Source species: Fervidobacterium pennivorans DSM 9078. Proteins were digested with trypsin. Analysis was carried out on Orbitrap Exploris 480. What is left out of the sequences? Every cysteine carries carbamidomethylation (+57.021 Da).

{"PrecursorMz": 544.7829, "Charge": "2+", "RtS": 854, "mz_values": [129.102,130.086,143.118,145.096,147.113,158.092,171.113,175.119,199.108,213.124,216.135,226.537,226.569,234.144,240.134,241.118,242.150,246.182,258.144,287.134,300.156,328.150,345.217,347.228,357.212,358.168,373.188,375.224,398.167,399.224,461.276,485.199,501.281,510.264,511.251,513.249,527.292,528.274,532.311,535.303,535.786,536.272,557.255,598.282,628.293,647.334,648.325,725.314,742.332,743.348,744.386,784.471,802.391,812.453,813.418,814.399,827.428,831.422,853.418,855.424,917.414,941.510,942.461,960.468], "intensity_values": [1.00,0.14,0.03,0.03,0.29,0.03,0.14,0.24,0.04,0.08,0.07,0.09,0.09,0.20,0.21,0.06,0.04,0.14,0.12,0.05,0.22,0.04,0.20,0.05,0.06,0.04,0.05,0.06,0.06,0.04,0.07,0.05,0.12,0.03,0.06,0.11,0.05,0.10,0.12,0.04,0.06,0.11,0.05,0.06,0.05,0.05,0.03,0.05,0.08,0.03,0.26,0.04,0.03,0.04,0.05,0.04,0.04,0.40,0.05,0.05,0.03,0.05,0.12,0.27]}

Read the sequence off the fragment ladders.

For precursor m/z 544.7829 and charge 2+: neutral mass 1087.551 Da.

y ladder as read from the C-terminus, with water plus a proton (19.018) as the base:
y1 147.113: +128.095 = K
y2 234.144: +87.031 = S
y3 347.228: +113.084 = L/I
y4 461.276: +114.048 = N
y5 532.311: +71.035 = A
y6 647.334: +115.023 = D
y7 744.386: +97.052 = P
y8 831.422: +87.036 = S
y9 960.468: +129.046 = E
From the end of the y ladder to the whole peptide (MH+): 128.09 = K

b series, N-terminal residue first, counted from a proton (1.007):
b2 258.144: +257.137 = possibly E + K, or R + T (order not shown)
b 557.255: +299.111 = a gap of unknown composition
b 628.293: +71.038 = A
b 742.332: +114.039 = N
b 855.424: +113.092 = L/I
b 942.461: +87.037 = S
Last b ion to MH+ minus water: 128.09 = K

The matching peptide is KESPDANLSK; 1087.551 Da is its calculated mass. Note that the steps do not separate L from I.

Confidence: 99%
Interpreted peaks: y1-H2O at 129.102 | y1-NH3 at 130.086 | y1 at 147.113 | y2-H2O at 216.135 | y2 at 234.144 | b2-H2O at 240.134 | b2-NH3 at 241.118 | b2 at 258.144 | b3-NH3 at 328.150 | y3 at 347.228 | PDAN internal at 398.167 | y4 at 461.276 | PDANL internal at 511.251 | y5 at 532.311 | prec-H2O²⁺ at 535.786 | prec-NH3²⁺ at 536.272 | b5 at 557.255 | PDANLS internal at 598.282 | b6 at 628.293 | y6 at 647.334 | b7-NH3 at 725.314 | b7 at 742.332 | y7 at 744.386 | y8-H2O at 813.418 | y8-NH3 at 814.399 | a8 at 827.428 | y8 at 831.422 | b8 at 855.424 | b9 at 942.461 | y9 at 960.468